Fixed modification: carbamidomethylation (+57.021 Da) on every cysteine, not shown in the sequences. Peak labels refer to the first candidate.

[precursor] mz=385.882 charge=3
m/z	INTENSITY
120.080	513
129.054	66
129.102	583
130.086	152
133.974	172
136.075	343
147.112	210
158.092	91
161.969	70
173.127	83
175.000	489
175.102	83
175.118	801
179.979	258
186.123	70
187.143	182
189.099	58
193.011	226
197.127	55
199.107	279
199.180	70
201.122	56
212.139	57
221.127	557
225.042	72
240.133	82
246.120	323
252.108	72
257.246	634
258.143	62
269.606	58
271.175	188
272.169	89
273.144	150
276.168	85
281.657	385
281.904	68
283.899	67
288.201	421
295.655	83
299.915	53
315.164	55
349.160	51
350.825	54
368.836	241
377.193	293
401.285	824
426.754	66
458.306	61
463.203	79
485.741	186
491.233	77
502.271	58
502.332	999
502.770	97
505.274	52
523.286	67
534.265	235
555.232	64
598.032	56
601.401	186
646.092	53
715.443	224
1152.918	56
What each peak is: 175.118 y1 +R, 288.201 y2 +L, 401.285 y3 +L, 502.332 y4 +T, 601.401 y5 +V, 715.443 y6 +N, 426.754 y7²⁺ +H, 555.232 b5, 158.092 y1-NH3, 271.175 y2-NH3, 240.133 b3-CH4SO, 377.193 b4-CH4SO, 491.233 b5-CH4SO, 269.606 b5-NH3²⁺, 315.164 internal NVT
Candidates:
- M(+15.99)GVHNVTLLR, near certain
Mods: oxidation on M1
Calculated monoisotopic mass: 1154.6230 Da
Intensity explained: 35%
Cleavages seen: 7 of 9
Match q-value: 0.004
Precursor neutral mass: 1154.624 Da
Stretches of unproven order: M1-V3

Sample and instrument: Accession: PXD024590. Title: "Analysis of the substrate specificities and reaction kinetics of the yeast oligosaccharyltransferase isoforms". The sample comes from Saccharomyces cerevisiae. Experimental condition: strain: BY4742 derivative; material: purified oligosaccharyltransferase complex; genotype: OST3 complex only (ost6 deletion, OST3 overexpression, OST4-1D4 tag); extract: tryptic peptides, EndoH deglycosylated. Proteins were subjected to digestion with trypsin. Instrument used: Q Exactive. Fragmentation used: HCD.